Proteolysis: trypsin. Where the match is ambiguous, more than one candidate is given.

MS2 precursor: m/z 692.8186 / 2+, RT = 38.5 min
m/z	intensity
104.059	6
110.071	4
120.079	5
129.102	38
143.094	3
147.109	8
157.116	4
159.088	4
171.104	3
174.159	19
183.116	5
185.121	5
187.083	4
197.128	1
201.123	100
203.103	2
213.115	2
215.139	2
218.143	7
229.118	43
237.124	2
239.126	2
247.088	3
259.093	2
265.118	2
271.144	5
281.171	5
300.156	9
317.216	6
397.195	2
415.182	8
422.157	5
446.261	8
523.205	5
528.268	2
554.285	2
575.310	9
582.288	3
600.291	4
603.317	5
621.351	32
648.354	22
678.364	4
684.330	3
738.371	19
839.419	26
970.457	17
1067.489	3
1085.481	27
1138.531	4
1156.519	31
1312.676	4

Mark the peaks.
317.216 -> y(3) +VAK; 446.261 -> y(4) +E; 575.310 -> y(5) +E; 738.371 -> y(6) +Y; 839.419 -> y(7) +T; 970.457 -> y(8) +M; 1085.481 -> y(9) +D; 1156.519 -> y(10) +A; 229.118 -> b(2) +DL; 300.156 -> b(3) +A; 415.182 -> b(4) +D; 129.102 -> y(1)-H2O; 201.123 -> a(2); 237.124 -> internal TY-CO; 259.093 -> internal EE; 265.118 -> internal TY; 422.157 -> internal YEE; 523.205 -> internal TYEE

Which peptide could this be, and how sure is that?
DLADMTYEEVAK (prob. 99%)

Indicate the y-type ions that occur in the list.
y3, y4, y5, y6, y7, y8, y9 and y10.

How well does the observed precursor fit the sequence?
The calculated m/z equals 692.8187; accordingly, the error equals -0.1 ppm.

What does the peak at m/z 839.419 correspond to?
The peak at m/z 839.419 belongs to y(7), i.e. the last 7 residues (TYEEVAK), charge 1+.

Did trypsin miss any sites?
Zero missed sites.